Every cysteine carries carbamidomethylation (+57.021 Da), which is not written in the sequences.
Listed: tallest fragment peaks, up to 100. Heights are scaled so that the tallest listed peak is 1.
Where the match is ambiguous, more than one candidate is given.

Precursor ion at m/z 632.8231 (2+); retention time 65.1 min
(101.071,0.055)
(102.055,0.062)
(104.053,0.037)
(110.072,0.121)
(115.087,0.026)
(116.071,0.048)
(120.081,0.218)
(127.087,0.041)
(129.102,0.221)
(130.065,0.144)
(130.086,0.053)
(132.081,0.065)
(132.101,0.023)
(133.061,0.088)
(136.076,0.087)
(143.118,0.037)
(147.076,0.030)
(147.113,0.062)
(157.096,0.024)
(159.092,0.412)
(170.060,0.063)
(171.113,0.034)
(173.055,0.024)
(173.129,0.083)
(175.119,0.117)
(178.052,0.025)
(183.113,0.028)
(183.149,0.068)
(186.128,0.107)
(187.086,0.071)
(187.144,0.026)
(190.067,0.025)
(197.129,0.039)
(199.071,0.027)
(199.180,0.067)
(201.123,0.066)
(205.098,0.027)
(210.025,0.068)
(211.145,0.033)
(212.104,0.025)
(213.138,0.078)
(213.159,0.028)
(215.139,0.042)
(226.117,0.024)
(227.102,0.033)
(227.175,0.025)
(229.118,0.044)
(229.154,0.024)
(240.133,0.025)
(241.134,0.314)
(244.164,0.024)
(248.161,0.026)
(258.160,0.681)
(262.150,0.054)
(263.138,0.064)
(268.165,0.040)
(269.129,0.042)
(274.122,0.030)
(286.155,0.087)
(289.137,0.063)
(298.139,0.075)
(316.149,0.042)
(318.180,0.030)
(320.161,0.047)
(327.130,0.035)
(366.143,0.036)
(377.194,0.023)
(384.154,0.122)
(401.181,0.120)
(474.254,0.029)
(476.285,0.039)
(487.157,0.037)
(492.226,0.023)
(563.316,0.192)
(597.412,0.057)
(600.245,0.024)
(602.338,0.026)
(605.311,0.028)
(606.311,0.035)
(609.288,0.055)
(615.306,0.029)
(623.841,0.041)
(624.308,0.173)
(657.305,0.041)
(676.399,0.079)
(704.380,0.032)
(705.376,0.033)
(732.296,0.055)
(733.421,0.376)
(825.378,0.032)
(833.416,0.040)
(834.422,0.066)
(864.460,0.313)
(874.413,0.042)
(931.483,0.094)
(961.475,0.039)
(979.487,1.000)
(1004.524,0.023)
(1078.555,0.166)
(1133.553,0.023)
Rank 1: WVDMGLSTISR (prob. 99%)
Chemical formula: C55H89N15O17S | Calculated monoisotopic mass: 1263.6282 Da | Precursor mass error: +2.8 ppm | Matched intensity: 50% | Cleavages seen: 9 of 10 | Protein: Prolow-density lipoprotein receptor-related protein 1 (LRP1, Q07954) | Location: 1938-1948 | Protein's organism: Homo sapiens | Stretches of unproven order: T8-I9
Peak annotations:
175.119  y1
262.150  y2
476.285  y4
563.316  y5
676.399  y6
733.421  y7
864.460  y8
979.487  y9
1078.555  y10
286.155  b2
401.181  b3
961.475  y9-H2O
258.160  a2
624.308  prec-NH3(2+)
143.118  GL-CO internal
171.113  GL internal
173.129  LS-CO internal
183.113  LS-H2O internal
187.144  TI-CO internal
197.129  TI-H2O internal
201.123  LS internal
215.139  TI internal
104.053  imm(M)
159.092  imm(W)

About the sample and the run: Origin (species): Homo sapiens. Recorded for this sample: material: lung tissue; clinical group: lung adenocarcinoma tumor; method: nanoLC-MS/MS, Q Exactive Plus, data-dependent, label-free. Fragmentation = HCD.